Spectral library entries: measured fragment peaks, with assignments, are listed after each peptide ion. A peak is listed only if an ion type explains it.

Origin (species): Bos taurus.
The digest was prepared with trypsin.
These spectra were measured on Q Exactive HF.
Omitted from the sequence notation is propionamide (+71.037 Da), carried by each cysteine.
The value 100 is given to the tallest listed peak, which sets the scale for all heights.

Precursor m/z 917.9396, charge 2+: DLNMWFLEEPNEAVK
129.102 | 35 y1-H2O+ / 130.087 | 21 y1-NH3+ / 147.112 | 34 y1+ / 159.092 | 27 immonium W / 200.139 | 12 int(LN-CO) /
201.123 | 38 a2+ / 228.135 | 16 int(LN) / 229.118 | 34 b2+ / 261.159 | 14 int(FL) / 317.218 | 10 y3+ /
341.146 | 12 int(EPN) / 343.161 | 100 b3+ / 412.182 | 16 int(PNEA) / 474.203 | 22 b4+ / 657.354 | 74 y6+ /
660.289 | 15 b5+ / 786.391 | 35 y7+ / 807.345 | 10 b6+ / 915.445 | 37 y8+ / 1028.530 | 52 y9+ /
1175.593 | 85 y10+ / 1361.664 | 45 y11+ / 1492.695 | 10 y12+
Match confidence: 99%

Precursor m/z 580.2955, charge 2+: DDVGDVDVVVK
84.081 | 45 immonium K-NH3 / 88.040 | 21 a1+ / 129.102 | 61 y1-H2O+ / 130.086 | 21 y1-NH3+ / 147.113 | 56 y1+ /
203.065 | 51 a2+ / 231.061 | 99 b2+ / 246.181 | 25 y2+ / 272.125 | 15 int(DVG) / 302.134 | 11 a3+ /
330.129 | 14 b3+ / 345.249 | 26 y3+ / 387.153 | 15 b4+ / 429.197 | 10 int(DVDV) / 444.320 | 20 y4+ /
465.264 | 33 y9++ / 559.344 | 17 y5+ / 658.419 | 11 y6+ / 773.443 | 24 y7+ / 830.459 | 100 y8+ /
929.534 | 15 y9+
Match confidence: 99%

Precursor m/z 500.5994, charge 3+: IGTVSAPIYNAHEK
110.071 | 31 immonium H / 129.102 | 64 y1-H2O+ / 130.086 | 23 y1-NH3+ / 136.076 | 75 immonium Y / 143.118 | 21 a2+ /
147.113 | 42 y1+ / 171.112 | 33 b2+ / 254.150 | 15 b3-H2O+ / 258.144 | 15 y2-H2O+ / 276.153 | 13 y2+ /
413.209 | 14 y3+ / 486.250 | 92 y8++ / 511.285 | 28 b6-H2O+ / 521.766 | 15 y9++ / 598.293 | 32 y5+ /
761.352 | 77 y6+ / 874.441 | 22 y7+ / 971.492 | 100 y8+ / 1129.572 | 16 y10+
Match confidence: 99%

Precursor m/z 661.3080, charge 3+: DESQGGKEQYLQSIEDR
158.091 | 9 y1-NH3+ / 175.119 | 40 y1+ / 216.098 | 30 int(SQ) / 217.082 | 74 a2+ / 245.077 | 82 b2+ /
249.158 | 18 int(YL-CO) / 277.156 | 17 int(YL) / 290.145 | 24 y2+ / 332.108 | 17 b3+ / 365.179 | 17 y6-H2O++ /
419.189 | 23 y3+ / 532.271 | 28 y4+ / 619.305 | 100 y5+ / 729.355 | 20 y6-H2O+ / 730.334 | 37 y6-NH3+ /
747.362 | 97 y6+ / 753.370 | 10 y13-NH3++ / 761.876 | 37 y13++ / 817.394 | 22 y14-NH3++ / 860.437 | 44 y7+ /
860.917 | 11 y15-NH3++ / 869.419 | 26 y15++ / 869.926 | 32 y15++ M+1 / 959.412 | 19 b9+ / 1023.506 | 20 y8+ /
1122.460 | 25 b10+ / 1151.564 | 11 y9+ / 1280.598 | 18 y10+
Match confidence: 99%

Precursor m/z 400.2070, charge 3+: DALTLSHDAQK
84.045 | 10 immonium Q-NH3 / 84.081 | 29 immonium K-NH3 / 86.097 | 100 immonium L/I / 88.040 | 12 a1+ / 101.071 | 10 immonium Q /
110.071 | 10 immonium H / 129.102 | 33 y1-H2O+ / 130.086 | 12 y1-NH3+ / 147.113 | 28 y1+ / 157.134 | 7 int(AL-CO) /
159.076 | 80 a2+ / 169.060 | 6 b2-H2O+ / 185.128 | 5 int(AL) / 187.071 | 27 b2+ / 187.144 | 50 int(LT-CO) /
197.129 | 21 int(LT-H2O) / 201.123 | 6 int(LS) / 215.139 | 19 int(LT) / 258.144 | 5 y2-NH3+ / 299.649 | 9 y5++ /
343.165 | 22 y6++ / 346.207 | 9 y3+ / 441.222 | 7 y8-H2O++ / 450.232 | 18 y8++ / 461.233 | 6 y4+ /
506.774 | 9 y9++ / 598.290 | 10 y5+ / 667.322 | 6 y6-H2O+ / 685.325 | 35 y6+ / 798.404 | 8 y7+ /
899.446 | 5 y8+
Match confidence: 99%